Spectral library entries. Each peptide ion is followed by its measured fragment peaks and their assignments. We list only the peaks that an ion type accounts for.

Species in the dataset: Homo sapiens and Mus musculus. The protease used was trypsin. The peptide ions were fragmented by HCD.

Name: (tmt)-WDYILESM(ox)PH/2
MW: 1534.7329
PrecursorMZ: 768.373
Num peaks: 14
110.071 308 imm H
156.076 568 y1
230.169 999 intact tag
235.118 614 y2-H2O
253.129 875 y2
531.278 394 b2
694.339 454 b3
736.378 246 parent-CH4SO(2+)
779.430 85 a4
807.426 610 b4
920.505 307 b5
1049.549 320 b6
1118.578 213 b7-H2O
1136.580 239 b7
Confidence: 99%

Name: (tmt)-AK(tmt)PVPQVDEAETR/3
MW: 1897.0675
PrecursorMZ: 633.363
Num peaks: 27
175.118 383 y1
226.118 205 internal PQ
230.170 999 intact tag
259.139 127 y2-NH3
273.212 123 a1
276.166 635 y2
301.207 209 b1
329.736 465 b2(2+)
378.262 143 b3(2+)
427.797 968 b4(2+)
440.212 119 internal PQVD
476.246 204 y4
540.351 430 b6(2+)
589.888 121 b7(2+)
605.289 423 y5
647.399 497 b8(2+)
658.466 179 b2
711.921 333 b9(2+)
720.314 170 y6
799.443 112 y12(2+)
811.958 103 b11(2+)
819.384 261 y7
826.591 185 a4
854.585 218 b4
947.444 143 y8
1044.495 800 y9
1240.615 297 y11
Confidence: 99%

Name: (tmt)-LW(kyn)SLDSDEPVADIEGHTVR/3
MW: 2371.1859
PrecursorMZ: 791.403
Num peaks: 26
169.133 613 internal PV-CO
175.118 223 y1
185.055 132 internal DS-H2O
197.128 300 internal PV
203.066 178 internal DS
230.170 494 intact tag
245.076 121 internal DE
315.259 138 a1
343.254 235 b1
375.233 149 y3
383.192 238 internal PVAD
533.328 401 b2
569.315 672 y5
620.360 483 b3
698.359 466 y6
733.443 361 b4
811.442 611 y7
848.472 582 b5
926.468 596 y8
935.505 165 b6
997.505 999 y9
1050.530 848 b7
1096.576 288 y10
1151.580 260 a8
1179.571 724 b8
1193.629 502 y11
Confidence: 90%